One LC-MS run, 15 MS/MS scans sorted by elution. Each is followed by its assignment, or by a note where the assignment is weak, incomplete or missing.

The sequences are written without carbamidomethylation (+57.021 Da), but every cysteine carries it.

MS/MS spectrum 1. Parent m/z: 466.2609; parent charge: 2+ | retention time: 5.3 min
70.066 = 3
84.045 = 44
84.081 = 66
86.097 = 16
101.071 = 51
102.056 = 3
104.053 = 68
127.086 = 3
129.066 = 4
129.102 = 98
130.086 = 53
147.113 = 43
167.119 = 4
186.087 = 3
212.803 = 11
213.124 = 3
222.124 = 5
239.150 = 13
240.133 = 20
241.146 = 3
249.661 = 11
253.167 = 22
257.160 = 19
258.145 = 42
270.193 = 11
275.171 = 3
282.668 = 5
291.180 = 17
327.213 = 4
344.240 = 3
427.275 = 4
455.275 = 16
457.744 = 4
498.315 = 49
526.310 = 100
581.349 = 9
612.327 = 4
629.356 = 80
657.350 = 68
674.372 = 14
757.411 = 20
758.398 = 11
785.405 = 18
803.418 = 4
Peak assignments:
- Q-NH3 immonium, 84.045
- K-NH3 immonium, 84.081
- L/I immonium, 86.097
- Q immonium, 101.071
- M immonium, 104.053
- y1-H2O, 129.102
- y1-NH3, 130.086
- y1, 147.113
- internal GQ, 186.087
- b2-NH3, 253.167
- y2-H2O, 257.160
- y2-NH3, 258.145
- b2, 270.193
- y2, 275.171
- b3, 327.213
- a4, 427.275
- b4, 455.275
- p-NH3++, 457.744
- a5, 498.315
- b5, 526.310
- a6, 629.356
- b6, 657.350
- a7, 757.411
- b7, 785.405
Rank 1: LRGQAMQK
Conf.: strong, 90%

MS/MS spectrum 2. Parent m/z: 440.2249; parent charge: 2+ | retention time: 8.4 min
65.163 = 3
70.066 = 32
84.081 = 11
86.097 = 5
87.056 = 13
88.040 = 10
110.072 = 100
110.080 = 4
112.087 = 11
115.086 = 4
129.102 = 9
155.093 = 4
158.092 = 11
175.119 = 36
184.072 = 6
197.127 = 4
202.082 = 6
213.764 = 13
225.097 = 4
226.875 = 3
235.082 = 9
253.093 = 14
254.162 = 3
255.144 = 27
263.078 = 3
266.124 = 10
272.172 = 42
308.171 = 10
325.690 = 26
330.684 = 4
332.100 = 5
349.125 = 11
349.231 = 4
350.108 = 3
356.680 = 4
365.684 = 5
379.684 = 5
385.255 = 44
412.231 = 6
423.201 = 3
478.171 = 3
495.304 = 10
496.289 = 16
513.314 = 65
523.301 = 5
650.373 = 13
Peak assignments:
- P immonium, 70.066
- L/I immonium, 86.097
- a1, 87.056
- D immonium, 88.040
- H immonium, 110.072
- R-NH3 immonium, 112.087
- y1-NH3, 158.092
- y1, 175.119
- a2, 202.082
- internal DH-CO, 225.097
- internal DH, 253.093
- y2-H2O, 254.162
- y2-NH3, 255.144
- internal HQ, 266.124
- y2, 272.172
- y5++, 325.690
- b3-H2O, 349.125
- b3-NH3, 350.108
- y3, 385.255
- b4-NH3, 478.171
- y4-H2O, 495.304
- y4-NH3, 496.289
- y4, 513.314
- y5, 650.373
Rank 1: NDHQLPR
Conf.: strong, 95%

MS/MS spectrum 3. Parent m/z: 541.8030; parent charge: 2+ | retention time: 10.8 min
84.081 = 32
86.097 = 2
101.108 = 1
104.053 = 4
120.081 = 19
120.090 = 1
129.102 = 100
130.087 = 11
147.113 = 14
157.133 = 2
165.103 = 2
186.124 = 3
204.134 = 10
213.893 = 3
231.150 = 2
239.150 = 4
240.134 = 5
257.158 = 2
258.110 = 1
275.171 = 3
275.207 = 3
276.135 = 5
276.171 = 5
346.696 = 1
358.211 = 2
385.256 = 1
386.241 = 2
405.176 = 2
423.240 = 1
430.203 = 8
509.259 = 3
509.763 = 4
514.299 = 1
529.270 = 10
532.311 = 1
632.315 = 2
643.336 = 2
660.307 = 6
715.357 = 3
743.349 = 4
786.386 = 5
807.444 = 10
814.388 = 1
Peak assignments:
- K-NH3 immonium, 84.081
- K immonium, 101.108
- F immonium, 120.081
- y1-H2O, 129.102
- y1-NH3, 130.087
- y1, 147.113
- y2, 275.207
- b2, 276.171
- y3-H2O, 385.256
- y3-NH3, 386.241
- internal FQE, 405.176
- b3, 423.240
- y4-H2O, 514.299
- y4, 532.311
- y5-NH3, 643.336
- y6, 807.444
Rank 1: FKFQEQKK
Conf.: strong, 90%

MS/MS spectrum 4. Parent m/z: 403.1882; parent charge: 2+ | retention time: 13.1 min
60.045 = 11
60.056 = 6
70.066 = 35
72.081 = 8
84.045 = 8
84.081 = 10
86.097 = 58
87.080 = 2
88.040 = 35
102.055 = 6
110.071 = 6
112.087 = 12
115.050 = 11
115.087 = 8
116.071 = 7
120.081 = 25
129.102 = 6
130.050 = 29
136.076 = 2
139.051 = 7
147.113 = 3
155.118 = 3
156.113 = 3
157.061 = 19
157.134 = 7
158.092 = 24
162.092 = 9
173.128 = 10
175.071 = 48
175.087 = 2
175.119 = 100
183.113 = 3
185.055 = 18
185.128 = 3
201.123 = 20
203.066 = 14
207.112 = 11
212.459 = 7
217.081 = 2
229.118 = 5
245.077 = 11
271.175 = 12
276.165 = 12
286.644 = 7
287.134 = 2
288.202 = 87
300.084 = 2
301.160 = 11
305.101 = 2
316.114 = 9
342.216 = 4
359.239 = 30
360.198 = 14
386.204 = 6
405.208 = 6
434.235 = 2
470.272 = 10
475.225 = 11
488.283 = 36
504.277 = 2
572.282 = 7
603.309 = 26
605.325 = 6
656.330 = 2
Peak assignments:
- S immonium, 60.045
- E-H2O immonium, 84.045
- L/I immonium, 86.097
- a1, 88.040
- E immonium, 102.055
- R-NH3 immonium, 112.087
- internal AL-CO, 157.134
- y1-NH3, 158.092
- a2, 175.071
- y1, 175.119
- b2-H2O, 185.055
- internal AL, 185.128
- b2, 203.066
- internal DE-CO, 217.081
- internal DE, 245.077
- y2-NH3, 271.175
- y2, 288.202
- b3-H2O, 300.084
- internal DEA, 316.114
- y3-NH3, 342.216
- y3, 359.239
- y4-H2O, 470.272
- y4, 488.283
- y5, 603.309
Rank 1: DSDEALR
Conf.: strong, 85%
Could also be: another sequence or form - very weak, 15%

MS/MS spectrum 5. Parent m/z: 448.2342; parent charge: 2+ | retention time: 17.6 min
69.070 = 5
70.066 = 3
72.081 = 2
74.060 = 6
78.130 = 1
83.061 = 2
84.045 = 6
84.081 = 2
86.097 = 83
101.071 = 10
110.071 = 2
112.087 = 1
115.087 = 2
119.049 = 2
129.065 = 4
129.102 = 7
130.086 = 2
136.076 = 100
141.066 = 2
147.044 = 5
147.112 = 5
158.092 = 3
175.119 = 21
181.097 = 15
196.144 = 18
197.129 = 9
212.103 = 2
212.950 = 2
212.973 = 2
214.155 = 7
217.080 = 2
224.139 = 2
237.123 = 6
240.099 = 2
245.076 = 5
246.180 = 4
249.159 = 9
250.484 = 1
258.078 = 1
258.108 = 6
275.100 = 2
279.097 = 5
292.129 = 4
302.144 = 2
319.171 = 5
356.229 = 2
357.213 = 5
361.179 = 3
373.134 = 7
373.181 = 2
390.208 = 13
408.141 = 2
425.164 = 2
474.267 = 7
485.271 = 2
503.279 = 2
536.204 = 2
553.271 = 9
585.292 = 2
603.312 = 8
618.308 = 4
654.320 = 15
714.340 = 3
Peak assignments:
- T immonium, 74.060
- Q-NH3 immonium, 84.045
- L/I immonium, 86.097
- a1, 101.071
- R-NH3 immonium, 112.087
- internal AG, 129.065
- Y immonium, 136.076
- y1-NH3, 158.092
- y1, 175.119
- a2, 214.155
- b2-H2O, 224.139
- internal YAG, 292.129
- y3-NH3, 302.144
- y3, 319.171
- y4-NH3, 373.181
- y4, 390.208
- y5, 553.271
- y6, 654.320
Rank 1: QLTYAGSR
Conf.: strong, 85%
Could also be: another sequence or form - very weak, 15%

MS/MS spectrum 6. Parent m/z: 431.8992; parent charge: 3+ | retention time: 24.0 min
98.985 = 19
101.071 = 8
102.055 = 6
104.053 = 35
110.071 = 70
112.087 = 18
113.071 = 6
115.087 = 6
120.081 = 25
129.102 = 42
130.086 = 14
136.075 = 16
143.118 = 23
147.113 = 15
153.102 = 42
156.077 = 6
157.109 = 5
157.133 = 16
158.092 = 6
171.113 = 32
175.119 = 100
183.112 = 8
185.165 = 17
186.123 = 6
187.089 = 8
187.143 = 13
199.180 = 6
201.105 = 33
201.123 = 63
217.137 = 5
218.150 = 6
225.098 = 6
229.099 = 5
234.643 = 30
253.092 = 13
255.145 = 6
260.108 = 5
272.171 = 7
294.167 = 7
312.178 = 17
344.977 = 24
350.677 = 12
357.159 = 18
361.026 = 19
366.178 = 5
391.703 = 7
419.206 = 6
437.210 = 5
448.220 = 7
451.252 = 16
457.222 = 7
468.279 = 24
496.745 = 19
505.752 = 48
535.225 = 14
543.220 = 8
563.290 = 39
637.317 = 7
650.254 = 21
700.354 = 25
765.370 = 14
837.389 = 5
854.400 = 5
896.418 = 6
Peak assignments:
- Q immonium, 101.071
- M immonium, 104.053
- H immonium, 110.071
- R-NH3 immonium, 112.087
- a2, 143.118
- b2-H2O, 153.102
- y1-H2O, 157.109
- y1-NH3, 158.092
- b2, 171.113
- y1, 175.119
- internal PM-CO, 201.105
- internal DH-CO, 225.098
- internal PM, 229.099
- y3++, 234.643
- internal DH, 253.092
- internal MQ, 260.108
- internal HR, 294.167
- internal PMQ, 357.159
- y6++, 391.703
- y7-H2O++, 448.220
- y3-NH3, 451.252
- y7++, 457.222
- y3, 468.279
- y8-H2O++, 496.745
- y8++, 505.752
- internal PMQAD, 543.220
- y5-NH3, 637.317
- y6-NH3, 765.370
- y7-NH3, 896.418
Rank 1: LGLPMQADHRR
Conf.: strong, 90%

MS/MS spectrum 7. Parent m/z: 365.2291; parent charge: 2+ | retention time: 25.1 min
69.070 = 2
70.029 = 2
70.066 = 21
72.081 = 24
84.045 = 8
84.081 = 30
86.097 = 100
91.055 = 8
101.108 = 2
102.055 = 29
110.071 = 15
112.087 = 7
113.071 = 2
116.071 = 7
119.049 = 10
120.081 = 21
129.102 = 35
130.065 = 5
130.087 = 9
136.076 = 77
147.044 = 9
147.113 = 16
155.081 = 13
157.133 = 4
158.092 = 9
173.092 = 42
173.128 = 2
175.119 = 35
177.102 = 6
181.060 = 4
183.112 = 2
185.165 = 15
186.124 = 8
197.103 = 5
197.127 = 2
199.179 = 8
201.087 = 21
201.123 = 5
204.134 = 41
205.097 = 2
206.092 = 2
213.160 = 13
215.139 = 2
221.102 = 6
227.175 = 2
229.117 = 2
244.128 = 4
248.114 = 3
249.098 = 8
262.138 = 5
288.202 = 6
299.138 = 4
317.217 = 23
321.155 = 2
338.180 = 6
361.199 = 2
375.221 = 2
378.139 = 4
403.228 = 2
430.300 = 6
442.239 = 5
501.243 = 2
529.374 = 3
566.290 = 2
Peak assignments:
- V immonium, 72.081
- E-H2O immonium, 84.045
- K-NH3 immonium, 84.081
- L/I immonium, 86.097
- K immonium, 101.108
- E immonium, 102.055
- y1-H2O, 129.102
- y1-NH3, 130.087
- y1, 147.113
- a2, 173.092
- y2-H2O, 186.124
- b2, 201.087
- y2, 204.134
- y3, 317.217
- y4, 430.300
- y5, 529.374
Rank 1: AEVIIGK
Conf.: moderate, 80%
Could also be: another sequence or form - very weak, 20%

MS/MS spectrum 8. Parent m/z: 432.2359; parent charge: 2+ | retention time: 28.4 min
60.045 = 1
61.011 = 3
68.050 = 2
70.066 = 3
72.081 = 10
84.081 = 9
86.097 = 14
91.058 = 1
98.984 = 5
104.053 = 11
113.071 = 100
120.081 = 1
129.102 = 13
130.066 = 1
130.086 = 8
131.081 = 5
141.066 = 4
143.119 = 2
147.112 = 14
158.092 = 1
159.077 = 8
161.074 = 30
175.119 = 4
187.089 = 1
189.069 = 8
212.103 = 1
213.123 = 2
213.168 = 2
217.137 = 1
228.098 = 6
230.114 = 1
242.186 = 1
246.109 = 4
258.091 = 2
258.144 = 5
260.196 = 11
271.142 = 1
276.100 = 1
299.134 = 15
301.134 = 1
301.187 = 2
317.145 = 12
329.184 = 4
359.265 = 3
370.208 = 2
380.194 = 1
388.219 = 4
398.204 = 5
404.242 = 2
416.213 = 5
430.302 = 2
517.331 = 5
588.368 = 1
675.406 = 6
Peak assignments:
- S immonium, 60.045
- V immonium, 72.081
- K-NH3 immonium, 84.081
- L/I immonium, 86.097
- M immonium, 104.053
- y1-H2O, 129.102
- y1-NH3, 130.086
- b2-CH4SO, 141.066
- y1, 147.112
- b3-CH4SO, 212.103
- internal AAS, 230.114
- y2-H2O, 242.186
- b3-H2O, 258.091
- internal SAV, 258.144
- y2, 260.196
- b3, 276.100
- internal ASAV, 329.184
- y3, 359.265
- y4, 430.302
- y5, 517.331
- y6, 588.368
Rank 1: GM[Oxidation]AASAVIK
Conf.: strong, 95%

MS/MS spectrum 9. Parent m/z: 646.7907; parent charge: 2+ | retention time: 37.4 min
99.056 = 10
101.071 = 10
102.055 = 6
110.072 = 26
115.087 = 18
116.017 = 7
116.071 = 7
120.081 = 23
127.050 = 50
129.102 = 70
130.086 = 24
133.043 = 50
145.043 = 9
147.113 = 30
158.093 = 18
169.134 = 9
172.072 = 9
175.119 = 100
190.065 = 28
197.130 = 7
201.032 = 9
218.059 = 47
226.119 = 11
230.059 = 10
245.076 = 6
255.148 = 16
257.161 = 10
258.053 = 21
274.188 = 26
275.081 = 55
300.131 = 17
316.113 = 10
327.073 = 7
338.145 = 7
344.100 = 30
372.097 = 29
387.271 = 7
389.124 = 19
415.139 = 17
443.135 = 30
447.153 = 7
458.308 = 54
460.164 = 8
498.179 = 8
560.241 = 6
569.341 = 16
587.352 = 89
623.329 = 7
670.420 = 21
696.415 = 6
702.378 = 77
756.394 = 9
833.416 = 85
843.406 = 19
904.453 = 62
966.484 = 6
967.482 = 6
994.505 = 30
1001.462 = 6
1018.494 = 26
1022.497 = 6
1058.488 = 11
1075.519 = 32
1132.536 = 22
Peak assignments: nothing assigned
Rank 1: no reliable match

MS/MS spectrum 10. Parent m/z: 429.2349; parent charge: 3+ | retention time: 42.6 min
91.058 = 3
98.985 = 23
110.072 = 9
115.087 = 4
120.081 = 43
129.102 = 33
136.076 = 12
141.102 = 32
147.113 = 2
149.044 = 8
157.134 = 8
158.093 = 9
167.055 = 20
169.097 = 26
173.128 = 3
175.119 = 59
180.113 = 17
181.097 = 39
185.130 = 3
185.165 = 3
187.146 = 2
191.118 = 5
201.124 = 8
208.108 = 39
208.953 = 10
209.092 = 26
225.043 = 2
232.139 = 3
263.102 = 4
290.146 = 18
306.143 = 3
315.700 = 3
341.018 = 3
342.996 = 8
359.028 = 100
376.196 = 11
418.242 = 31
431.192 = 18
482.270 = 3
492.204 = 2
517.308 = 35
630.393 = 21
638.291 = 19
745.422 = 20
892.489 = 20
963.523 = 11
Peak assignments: nothing assigned
Rank 1: not identified

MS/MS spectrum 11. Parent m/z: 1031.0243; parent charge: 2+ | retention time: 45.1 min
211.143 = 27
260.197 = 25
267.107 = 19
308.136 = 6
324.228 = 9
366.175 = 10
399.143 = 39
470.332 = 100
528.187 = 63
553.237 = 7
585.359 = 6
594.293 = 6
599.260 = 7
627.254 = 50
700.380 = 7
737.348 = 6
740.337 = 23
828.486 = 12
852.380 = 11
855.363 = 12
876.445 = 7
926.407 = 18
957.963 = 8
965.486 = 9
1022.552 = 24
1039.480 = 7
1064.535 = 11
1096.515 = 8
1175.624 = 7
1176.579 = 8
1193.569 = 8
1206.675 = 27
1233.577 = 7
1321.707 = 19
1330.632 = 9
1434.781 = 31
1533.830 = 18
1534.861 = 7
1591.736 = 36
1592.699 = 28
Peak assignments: nothing assigned
Rank 1: unknown

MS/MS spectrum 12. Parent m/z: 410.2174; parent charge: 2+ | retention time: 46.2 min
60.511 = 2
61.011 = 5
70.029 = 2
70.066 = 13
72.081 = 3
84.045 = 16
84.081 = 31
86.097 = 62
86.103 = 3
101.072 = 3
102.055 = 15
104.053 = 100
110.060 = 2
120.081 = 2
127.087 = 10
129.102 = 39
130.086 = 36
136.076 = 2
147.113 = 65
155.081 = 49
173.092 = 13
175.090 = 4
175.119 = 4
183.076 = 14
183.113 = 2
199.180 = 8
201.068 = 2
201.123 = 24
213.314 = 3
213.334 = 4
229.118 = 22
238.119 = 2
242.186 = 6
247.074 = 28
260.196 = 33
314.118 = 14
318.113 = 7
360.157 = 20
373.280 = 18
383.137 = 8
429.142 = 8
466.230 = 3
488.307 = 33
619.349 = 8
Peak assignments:
- E-H2O immonium, 84.045
- K-NH3 immonium, 84.081
- L/I immonium, 86.097
- a1, 102.055
- M immonium, 104.053
- y1-H2O, 129.102
- y1-NH3, 130.086
- y1, 147.113
- a2, 173.092
- b2-H2O, 183.076
- internal DL-CO, 201.123
- internal DL, 229.118
- y2-H2O, 242.186
- internal MD, 247.074
- y2, 260.196
- b3-H2O, 314.118
- internal AMD, 318.113
- internal MDL, 360.157
- y3, 373.280
- b4-H2O, 429.142
- y4, 488.307
- y5, 619.349
Rank 1: EAMDLLK
Conf.: strong, 95%

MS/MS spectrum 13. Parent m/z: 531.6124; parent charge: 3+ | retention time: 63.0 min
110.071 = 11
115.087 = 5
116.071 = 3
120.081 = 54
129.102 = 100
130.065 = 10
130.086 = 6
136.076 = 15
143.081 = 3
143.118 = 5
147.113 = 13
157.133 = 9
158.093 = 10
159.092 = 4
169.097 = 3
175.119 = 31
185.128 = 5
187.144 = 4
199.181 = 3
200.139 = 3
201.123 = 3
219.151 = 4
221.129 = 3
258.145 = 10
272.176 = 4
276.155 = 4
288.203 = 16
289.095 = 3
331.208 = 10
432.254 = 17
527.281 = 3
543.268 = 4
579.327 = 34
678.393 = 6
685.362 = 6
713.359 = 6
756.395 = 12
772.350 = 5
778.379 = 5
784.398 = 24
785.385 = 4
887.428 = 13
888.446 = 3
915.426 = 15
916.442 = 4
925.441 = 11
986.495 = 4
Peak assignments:
- a2, 115.087
- F immonium, 120.081
- b2, 143.081
- internal LA-CO, 157.133
- y1-NH3, 158.093
- y1, 175.119
- internal LA, 185.128
- internal TGV, 258.145
- y3, 331.208
- y4, 432.254
- y5, 579.327
- y6, 678.393
- a7, 685.362
- b7, 713.359
- a8, 756.395
- b8, 784.398
- b9, 915.426
Rank 1: AADERGLAMVFTGVR
Conf.: very strong, 98%

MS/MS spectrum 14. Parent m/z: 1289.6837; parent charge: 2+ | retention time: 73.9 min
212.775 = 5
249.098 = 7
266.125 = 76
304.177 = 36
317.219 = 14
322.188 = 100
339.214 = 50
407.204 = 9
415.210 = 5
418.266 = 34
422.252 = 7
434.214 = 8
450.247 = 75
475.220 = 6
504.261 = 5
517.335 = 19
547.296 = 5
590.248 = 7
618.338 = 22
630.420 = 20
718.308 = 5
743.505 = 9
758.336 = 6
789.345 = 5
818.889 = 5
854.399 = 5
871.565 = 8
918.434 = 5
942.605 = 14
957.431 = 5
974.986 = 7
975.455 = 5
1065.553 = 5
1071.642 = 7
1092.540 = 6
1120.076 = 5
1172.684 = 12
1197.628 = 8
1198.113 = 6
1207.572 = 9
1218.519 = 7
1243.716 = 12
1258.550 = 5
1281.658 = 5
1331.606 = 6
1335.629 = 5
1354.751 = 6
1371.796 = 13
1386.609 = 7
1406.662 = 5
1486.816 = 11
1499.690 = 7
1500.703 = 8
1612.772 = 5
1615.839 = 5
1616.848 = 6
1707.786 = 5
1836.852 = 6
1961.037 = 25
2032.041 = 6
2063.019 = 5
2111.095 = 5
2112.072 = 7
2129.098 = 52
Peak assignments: nothing assigned
Rank 1: no peptide assigned

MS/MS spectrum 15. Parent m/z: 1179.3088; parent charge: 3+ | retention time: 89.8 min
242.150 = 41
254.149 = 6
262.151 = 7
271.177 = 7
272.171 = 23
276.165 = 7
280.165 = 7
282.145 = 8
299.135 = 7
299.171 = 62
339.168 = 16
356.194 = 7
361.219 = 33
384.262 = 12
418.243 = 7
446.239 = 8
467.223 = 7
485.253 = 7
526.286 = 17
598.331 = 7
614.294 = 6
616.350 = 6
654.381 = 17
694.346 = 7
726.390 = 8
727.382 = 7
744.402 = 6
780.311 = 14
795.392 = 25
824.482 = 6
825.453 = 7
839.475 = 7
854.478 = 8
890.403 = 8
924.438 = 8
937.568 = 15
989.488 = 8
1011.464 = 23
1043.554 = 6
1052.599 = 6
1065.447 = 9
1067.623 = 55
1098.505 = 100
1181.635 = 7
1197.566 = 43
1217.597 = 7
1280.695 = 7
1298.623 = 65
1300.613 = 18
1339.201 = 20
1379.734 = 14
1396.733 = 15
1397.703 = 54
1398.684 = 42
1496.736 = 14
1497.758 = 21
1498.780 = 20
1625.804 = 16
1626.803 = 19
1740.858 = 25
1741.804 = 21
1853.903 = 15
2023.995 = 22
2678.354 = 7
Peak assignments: nothing assigned
Rank 1: unidentified

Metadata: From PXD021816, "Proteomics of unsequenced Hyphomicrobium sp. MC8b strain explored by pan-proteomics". Sample: Hyphomicrobium sp. MC8b. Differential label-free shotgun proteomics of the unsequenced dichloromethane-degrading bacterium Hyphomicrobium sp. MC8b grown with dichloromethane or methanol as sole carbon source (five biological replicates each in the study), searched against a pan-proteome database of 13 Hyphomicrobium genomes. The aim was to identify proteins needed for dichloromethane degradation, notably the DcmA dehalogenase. Sample conditions: strain: MC8b; material: cells; medium: mineral minimal medium; time: exponential phase; genome: PRJEB40967. The proteins had been digested by trypsin. Instrument of acquisition: Q Exactive HF.